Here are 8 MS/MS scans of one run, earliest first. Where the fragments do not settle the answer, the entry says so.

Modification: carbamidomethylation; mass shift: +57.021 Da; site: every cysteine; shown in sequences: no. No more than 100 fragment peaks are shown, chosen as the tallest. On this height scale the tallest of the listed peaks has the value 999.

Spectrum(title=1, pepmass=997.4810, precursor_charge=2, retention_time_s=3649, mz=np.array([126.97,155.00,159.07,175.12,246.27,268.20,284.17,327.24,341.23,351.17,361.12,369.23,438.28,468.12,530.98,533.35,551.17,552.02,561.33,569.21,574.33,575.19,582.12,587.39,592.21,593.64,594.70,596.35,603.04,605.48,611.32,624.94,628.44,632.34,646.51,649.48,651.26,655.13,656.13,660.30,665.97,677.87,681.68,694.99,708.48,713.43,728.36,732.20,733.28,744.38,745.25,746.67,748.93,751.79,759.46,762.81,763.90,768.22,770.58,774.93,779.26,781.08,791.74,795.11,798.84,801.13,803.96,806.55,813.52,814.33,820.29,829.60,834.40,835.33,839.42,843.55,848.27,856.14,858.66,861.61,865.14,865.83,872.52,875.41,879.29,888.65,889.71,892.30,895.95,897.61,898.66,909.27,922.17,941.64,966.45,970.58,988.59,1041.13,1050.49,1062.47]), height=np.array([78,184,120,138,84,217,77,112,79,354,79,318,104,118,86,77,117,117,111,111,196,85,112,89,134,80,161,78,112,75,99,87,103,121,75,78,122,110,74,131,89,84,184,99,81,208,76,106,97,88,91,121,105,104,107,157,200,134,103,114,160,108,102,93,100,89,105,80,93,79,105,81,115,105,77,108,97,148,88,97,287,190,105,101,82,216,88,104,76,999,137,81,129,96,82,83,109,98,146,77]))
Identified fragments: 175.12 (y1); 246.27 (y2); 651.26 (y5); 1050.49 (y9); 897.61 (y16²⁺); 468.12 (b5); 569.21 (b6); 829.60 (b8); 551.17 (b6-H2O); 327.24 (a4); 988.59 (p-H2O²⁺)
Best candidate: ISPGLTPYDQSLAEM[Oxidation]EAR
P(correct): 99%
Theoretical neutral mass: 1992.9463 Da
Bonds covered: 8 of 17

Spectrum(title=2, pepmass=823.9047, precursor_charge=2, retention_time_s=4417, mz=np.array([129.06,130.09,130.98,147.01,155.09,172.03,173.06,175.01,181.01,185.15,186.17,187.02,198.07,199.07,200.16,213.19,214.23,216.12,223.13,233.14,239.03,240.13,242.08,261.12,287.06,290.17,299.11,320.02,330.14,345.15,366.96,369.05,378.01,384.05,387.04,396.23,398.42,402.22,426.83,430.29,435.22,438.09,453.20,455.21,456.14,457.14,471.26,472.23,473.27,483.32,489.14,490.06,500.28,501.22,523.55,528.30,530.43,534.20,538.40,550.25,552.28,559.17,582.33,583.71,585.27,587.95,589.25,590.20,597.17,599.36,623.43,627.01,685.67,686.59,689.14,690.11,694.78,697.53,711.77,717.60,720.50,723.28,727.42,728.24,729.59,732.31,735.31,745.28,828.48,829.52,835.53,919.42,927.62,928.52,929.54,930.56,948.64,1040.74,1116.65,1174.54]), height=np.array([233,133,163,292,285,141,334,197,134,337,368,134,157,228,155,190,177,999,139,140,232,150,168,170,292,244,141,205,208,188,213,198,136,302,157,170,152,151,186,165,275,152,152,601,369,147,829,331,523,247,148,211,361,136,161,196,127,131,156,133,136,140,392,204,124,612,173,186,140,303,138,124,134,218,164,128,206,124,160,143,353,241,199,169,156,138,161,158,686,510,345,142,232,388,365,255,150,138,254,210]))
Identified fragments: 175.01 (y1); 435.22 (y3); 534.20 (y4); 720.50 (y6); 835.53 (y7); 948.64 (y8); 1174.54 (y10); 587.95 (y10²⁺); 623.43 (y11²⁺); 216.12 (b2); 287.06 (b3); 402.22 (b4); 473.27 (b5); 927.62 (b9); 198.07 (b2-H2O); 199.07 (b2-NH3); 384.05 (b4-H2O); 455.21 (b5-H2O); 552.28 (b6-H2O)
Best candidate: SQADAPEIDGEVFLR
P(correct): 98%
Theoretical neutral mass: 1645.7948 Da
Bonds covered: 10 of 14

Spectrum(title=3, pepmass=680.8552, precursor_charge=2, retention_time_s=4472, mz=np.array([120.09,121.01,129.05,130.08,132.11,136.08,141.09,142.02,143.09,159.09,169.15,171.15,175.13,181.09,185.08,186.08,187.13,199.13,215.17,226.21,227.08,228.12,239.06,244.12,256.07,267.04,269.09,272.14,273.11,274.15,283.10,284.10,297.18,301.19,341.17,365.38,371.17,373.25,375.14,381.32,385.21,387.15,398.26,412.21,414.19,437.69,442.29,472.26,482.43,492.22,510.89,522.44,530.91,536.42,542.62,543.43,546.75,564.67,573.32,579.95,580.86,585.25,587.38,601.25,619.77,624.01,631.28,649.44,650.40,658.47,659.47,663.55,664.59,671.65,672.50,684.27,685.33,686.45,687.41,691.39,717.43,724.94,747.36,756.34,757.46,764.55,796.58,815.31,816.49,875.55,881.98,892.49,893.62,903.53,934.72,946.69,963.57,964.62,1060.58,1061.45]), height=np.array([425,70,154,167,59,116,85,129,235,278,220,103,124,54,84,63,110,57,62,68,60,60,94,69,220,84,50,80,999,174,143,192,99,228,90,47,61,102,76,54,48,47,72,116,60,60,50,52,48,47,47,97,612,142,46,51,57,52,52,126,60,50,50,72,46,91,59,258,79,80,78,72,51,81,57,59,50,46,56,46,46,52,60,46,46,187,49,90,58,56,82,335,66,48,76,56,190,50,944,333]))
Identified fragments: no ion series assigned
Best candidate: unidentified

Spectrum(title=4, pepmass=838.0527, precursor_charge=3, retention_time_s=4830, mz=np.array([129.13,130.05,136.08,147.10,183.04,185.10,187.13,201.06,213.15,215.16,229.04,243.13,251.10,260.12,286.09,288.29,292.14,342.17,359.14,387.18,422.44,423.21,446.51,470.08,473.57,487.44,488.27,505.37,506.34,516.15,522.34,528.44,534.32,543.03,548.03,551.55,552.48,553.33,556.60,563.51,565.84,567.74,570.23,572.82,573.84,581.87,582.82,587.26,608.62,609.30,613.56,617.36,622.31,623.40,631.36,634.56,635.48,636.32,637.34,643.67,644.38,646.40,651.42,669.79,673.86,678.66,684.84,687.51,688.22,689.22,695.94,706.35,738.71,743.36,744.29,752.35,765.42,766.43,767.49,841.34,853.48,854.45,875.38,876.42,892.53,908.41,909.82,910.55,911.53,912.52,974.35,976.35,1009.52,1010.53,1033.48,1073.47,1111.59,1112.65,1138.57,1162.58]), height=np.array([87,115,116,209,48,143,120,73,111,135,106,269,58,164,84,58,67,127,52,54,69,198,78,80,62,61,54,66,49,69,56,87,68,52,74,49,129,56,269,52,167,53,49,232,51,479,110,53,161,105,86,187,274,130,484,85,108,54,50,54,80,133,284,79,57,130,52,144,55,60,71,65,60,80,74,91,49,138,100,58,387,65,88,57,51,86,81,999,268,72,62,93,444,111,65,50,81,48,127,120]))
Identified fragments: 147.10 (y1); 260.12 (y2); 423.21 (y3); 651.42 (y5); 766.43 (y6); 853.48 (y7); 910.55 (y8); 1009.52 (y9); 1138.57 (y10); 875.38 (b8); 976.35 (b9); 1033.48 (b10); 581.87 (b11²⁺); 631.36 (b12²⁺); 752.35 (b14²⁺); 129.13 (y1-H2O); 534.32 (y4-H2O); 892.53 (y8-H2O); 617.36 (y11-H2O²⁺); 572.82 (b11-H2O²⁺); 622.31 (b12-H2O²⁺); 587.26 (a6); 1162.58 (y21²⁺ or b11); 136.08 (imm. Y); 854.45 (y7 isotope); 876.42 (b8 isotope); 911.53 (y8 isotope); 1010.53 (y9 isotope)
Best candidate: GMTMGHEMTGEVIEVGSDVEYIK
P(correct): 99%
Theoretical neutral mass: 2511.1331 Da
Bonds covered: 14 of 22

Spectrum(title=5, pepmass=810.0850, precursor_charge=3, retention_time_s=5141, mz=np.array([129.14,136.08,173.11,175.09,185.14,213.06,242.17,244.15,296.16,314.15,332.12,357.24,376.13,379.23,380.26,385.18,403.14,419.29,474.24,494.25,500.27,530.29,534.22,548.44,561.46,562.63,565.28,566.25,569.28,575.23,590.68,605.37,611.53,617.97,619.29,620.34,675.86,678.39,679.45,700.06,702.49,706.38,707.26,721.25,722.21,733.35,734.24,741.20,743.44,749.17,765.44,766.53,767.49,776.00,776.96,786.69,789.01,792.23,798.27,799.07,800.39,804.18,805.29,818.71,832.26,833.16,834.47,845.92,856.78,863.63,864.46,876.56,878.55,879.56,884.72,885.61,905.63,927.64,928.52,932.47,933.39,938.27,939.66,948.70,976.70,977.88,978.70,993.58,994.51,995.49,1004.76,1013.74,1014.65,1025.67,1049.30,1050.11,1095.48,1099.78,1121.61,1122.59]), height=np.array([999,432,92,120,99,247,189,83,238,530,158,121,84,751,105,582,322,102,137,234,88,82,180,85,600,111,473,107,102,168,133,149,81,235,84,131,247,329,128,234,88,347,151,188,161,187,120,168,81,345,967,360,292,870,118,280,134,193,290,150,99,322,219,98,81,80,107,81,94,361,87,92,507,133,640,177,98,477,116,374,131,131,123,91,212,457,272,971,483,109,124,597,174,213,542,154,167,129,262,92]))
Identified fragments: 175.09 (y1); 379.23 (y3); 494.25 (y4); 565.28 (y5); 678.39 (y6); 765.44 (y7); 878.55 (y8); 993.58 (y9); 1121.61 (y10); 561.46 (y10²⁺); 617.97 (y11²⁺); 749.17 (y13²⁺); 863.63 (y15²⁺); 927.64 (y16²⁺); 977.88 (y17²⁺); 1013.74 (y18²⁺); 1049.30 (y19²⁺); 1099.78 (y20²⁺); 332.12 (b3); 403.14 (b4); 474.24 (b5); 575.23 (b6); 1095.48 (b10); 548.44 (b10²⁺); 776.00 (b14²⁺); 1025.67 (b19²⁺); 314.15 (b3-H2O); 385.18 (b4-H2O); 800.39 (b8-NH3); 932.47 (b9 or b17²⁺); 804.18 (p-H2O³⁺); 136.08 (imm. Y); 380.26 (y3 isotope); 566.25 (y5 isotope); 679.45 (y6 isotope); 766.53 (y7 isotope); 879.56 (y8 isotope); 994.51 (y9 isotope); 1122.59 (y10 isotope)
Best candidate: [Acetyl]-STTAATKNDYVIKDISLADFGR
P(correct): 99%
Theoretical neutral mass: 2427.2282 Da
Bonds covered: 18 of 21

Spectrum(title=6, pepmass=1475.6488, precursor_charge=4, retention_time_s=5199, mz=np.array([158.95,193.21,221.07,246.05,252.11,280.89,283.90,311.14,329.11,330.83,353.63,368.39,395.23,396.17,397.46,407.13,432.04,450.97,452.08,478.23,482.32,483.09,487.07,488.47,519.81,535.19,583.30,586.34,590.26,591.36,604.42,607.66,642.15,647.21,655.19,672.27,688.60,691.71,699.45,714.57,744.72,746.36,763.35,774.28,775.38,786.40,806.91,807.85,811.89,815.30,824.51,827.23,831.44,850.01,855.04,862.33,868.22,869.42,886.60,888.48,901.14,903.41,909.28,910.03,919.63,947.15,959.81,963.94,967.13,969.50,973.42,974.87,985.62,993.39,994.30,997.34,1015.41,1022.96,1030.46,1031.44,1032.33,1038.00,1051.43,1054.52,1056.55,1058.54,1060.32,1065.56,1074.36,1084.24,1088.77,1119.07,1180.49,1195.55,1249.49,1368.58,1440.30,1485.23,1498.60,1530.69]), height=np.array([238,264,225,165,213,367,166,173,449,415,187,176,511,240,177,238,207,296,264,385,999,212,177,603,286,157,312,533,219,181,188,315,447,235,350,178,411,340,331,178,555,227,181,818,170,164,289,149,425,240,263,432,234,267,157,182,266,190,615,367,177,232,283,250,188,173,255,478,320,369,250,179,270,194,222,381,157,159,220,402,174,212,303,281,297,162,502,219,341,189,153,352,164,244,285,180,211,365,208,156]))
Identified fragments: no ion series assigned
Best candidate: none found

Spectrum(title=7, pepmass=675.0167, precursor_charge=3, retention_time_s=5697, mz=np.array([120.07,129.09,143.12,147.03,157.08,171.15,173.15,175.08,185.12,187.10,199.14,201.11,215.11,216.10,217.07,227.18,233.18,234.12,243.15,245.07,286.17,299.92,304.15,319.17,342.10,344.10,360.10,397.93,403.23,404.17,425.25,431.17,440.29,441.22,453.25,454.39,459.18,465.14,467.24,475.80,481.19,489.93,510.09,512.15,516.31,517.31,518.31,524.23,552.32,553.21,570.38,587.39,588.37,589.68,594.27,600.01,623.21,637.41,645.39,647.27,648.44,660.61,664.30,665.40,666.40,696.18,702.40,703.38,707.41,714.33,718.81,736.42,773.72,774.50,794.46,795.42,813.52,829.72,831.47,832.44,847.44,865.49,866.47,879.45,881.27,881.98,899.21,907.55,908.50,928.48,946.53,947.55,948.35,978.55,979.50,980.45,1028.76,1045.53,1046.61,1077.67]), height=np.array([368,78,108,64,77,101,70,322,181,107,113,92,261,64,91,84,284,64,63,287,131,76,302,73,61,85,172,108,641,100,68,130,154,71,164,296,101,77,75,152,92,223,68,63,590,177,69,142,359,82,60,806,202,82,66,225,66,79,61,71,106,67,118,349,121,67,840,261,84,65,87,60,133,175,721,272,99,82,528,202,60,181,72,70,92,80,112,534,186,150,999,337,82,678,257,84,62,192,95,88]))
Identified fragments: 175.08 (y1); 304.15 (y2); 403.23 (y3); 516.31 (y4); 587.39 (y5); 702.40 (y6); 831.47 (y7); 946.53 (y8); 1045.53 (y9); 736.42 (y13²⁺); 201.11 (b2); 453.25 (b4); 227.18 (b4²⁺); 552.32 (b5); 665.40 (b6); 794.46 (b7); 397.93 (b7²⁺); 907.55 (b8); 454.39 (b8²⁺); 978.55 (b9); 489.93 (b9²⁺); 1077.67 (b10); 718.81 (b13²⁺); 157.08 (y1-H2O); 286.17 (y2-H2O); 928.48 (y8-H2O); 173.15 (a2); 425.25 (a4); 637.41 (a6); 404.17 (y3 isotope); 517.31 (y4 isotope); 553.21 (b5 isotope); 588.37 (y5 isotope); 666.40 (b6 isotope); 703.38 (y6 isotope); 795.42 (b7 isotope); 832.44 (y7 isotope); 908.50 (b8 isotope); 947.55 (y8 isotope); 979.50 (b9 isotope); 1046.61 (y9 isotope)
Best candidate: SLDHVIELAVDEDALVER
P(correct): 99%
Theoretical neutral mass: 2022.0269 Da
Bonds covered: 15 of 17

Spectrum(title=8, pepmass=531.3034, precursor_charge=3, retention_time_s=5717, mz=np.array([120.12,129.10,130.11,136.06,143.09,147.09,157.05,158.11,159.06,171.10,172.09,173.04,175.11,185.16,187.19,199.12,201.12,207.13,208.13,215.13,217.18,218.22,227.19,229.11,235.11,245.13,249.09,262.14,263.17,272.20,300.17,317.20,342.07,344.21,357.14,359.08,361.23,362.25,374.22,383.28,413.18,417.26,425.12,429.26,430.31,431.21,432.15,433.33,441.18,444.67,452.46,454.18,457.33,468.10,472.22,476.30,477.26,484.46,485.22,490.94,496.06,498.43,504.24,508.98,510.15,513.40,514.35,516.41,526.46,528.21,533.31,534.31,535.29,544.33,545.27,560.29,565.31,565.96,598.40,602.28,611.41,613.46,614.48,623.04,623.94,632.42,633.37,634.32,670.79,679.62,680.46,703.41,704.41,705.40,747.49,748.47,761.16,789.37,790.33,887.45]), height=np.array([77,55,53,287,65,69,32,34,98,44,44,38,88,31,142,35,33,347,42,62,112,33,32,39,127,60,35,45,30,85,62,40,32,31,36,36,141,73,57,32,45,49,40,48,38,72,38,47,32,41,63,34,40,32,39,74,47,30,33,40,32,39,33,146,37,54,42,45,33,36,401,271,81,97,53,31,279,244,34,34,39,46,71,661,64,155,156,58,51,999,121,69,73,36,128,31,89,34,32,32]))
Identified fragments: 175.11 (y1); 747.49 (y7); 508.98 (y9²⁺); 565.31 (y10²⁺); 623.04 (y11²⁺); 679.62 (y12²⁺); 761.16 (y13²⁺); 235.11 (b2); 632.42 (y6-H2O); 633.37 (y6-NH3); 217.18 (b2-H2O); 207.13 (a2); 136.06 (imm. Y); 634.32 (y6-NH3 isotope); 748.47 (y7 isotope)
Best candidate: AYLDLLRPLYAAGR
P(correct): 99%
Theoretical neutral mass: 1590.8882 Da
Bonds covered: 7 of 13

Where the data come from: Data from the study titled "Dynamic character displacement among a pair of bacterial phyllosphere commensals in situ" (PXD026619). The study covers Rhizobium sp. Leaf68 and Sphingomonas sp. Leaf257. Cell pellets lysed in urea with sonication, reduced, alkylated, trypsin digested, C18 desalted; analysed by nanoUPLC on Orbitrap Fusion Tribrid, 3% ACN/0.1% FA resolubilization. The enzyme used for digestion was trypsin. Peptides were fragmented with HCD and the spectra were recorded on Orbitrap Fusion. Fragment m/z values are accurate only to about 0.5.